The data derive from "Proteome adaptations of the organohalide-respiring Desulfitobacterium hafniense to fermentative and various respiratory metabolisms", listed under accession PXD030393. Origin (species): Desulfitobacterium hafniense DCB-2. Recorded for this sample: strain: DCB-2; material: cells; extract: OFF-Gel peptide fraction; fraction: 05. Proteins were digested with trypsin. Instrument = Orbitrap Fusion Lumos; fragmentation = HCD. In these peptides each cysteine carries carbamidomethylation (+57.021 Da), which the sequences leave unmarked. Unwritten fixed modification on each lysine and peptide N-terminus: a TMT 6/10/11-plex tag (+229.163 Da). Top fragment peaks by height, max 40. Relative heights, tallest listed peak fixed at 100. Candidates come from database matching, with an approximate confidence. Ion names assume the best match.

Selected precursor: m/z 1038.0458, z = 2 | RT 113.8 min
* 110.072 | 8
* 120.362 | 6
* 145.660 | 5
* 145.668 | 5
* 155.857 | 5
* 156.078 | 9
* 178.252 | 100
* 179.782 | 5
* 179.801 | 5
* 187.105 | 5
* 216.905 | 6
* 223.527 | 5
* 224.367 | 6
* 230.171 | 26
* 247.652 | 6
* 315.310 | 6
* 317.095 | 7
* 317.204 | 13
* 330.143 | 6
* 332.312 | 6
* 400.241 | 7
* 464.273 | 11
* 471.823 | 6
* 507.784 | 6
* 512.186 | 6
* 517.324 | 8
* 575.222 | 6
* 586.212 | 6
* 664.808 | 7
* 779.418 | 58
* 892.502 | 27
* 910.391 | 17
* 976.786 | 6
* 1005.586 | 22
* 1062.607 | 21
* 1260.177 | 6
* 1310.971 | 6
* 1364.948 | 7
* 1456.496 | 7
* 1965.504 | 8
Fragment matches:
y1 +H 156.08
y3 +SS 330.14
b1 +S 317.20
b3 +TV 517.32
b5 +FD 779.42
b6 +L 892.50
b7 +I 1005.59
b8 +G 1062.61
b2-H2O 400.24
imm H 110.07
cleaved tag 230.17
Candidate peptides: {"STVFDLIGPVM(ox)VGPSSSH": "80%", "STVFDLIGP(ox)VMVGPSSSH": "5%", "STVFDLIGPVMVGP(ox)SSSH": "5%"}
Observed mass: 2074.077 Da